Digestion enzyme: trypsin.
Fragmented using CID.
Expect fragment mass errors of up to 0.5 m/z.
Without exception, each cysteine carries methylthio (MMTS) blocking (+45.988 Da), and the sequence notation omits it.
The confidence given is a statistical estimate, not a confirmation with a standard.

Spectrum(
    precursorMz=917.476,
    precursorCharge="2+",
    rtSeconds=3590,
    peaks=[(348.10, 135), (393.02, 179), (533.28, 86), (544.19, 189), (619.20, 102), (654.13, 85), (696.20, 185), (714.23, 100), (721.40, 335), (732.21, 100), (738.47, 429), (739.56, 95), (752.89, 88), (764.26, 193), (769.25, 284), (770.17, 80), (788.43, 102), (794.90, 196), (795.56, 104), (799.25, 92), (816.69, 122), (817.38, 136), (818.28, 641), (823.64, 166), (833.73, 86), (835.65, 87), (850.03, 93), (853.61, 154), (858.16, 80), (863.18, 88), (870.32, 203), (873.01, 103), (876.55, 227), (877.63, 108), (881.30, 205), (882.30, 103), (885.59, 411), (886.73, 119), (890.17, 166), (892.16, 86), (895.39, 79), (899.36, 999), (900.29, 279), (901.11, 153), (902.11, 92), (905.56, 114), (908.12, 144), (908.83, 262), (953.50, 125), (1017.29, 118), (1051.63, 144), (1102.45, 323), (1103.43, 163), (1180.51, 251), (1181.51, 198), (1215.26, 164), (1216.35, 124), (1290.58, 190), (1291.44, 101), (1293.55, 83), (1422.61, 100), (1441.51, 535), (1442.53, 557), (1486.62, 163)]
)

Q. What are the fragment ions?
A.
| m/z | ion |
|---|---|
| 348.10 | y3 |
| 544.19 | y5 |
| 769.25 | y7 |
| 770.17 | y7 isotope |
| 799.25 | b8-H2O |
| 817.38 | b8 |
| 853.61 | y15++ |
| 870.32 | y8 |
| 1017.29 | y9 |
| 1180.51 | y10 |
| 1181.51 | y10 isotope |
| 1290.58 | b12 |
| 1291.44 | b12 isotope |
| 1293.55 | y11 |
| 1422.61 | y12 |
| 1486.62 | b14 |

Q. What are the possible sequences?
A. AGLGIEIYM[+15.9949]TPQPVSNK 0.99

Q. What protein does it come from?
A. Lysozyme-like protein 7 (lys-7, O16202, Caenorhabditis elegans), residues 106 to 122.